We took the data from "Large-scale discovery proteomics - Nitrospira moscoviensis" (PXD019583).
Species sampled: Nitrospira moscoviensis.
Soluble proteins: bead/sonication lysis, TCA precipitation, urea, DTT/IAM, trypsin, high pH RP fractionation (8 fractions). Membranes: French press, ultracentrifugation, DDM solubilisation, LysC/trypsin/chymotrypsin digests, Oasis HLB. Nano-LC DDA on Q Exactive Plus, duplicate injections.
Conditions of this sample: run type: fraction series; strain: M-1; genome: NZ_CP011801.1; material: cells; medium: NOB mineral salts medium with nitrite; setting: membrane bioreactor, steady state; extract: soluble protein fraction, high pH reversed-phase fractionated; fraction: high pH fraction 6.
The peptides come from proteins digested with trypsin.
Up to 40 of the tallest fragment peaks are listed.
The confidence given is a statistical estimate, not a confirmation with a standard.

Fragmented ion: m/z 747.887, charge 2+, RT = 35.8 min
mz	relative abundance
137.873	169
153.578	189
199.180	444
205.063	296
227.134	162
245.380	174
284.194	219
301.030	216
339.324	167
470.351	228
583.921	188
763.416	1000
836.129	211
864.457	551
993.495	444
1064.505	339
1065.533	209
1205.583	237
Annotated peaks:
y7: 763.42
y8: 864.46
y9: 993.50
b3: 284.19
a2: 199.18
internal GM(+15.99): 205.06
Potential peptides:
- LIGM(+15.99)AETPPSLHGR: fairly confident, 90%
Chemical formula: C64H107N19O20S | Matched intensity: 54% | Backbone bonds with an ion: 4 of 13 | Protein: CHASE3 domain-containing protein (NITMOv2_4532, A0A0K2GJ01) | Location: 96-109 | Precursor neutral mass: 1493.759 Da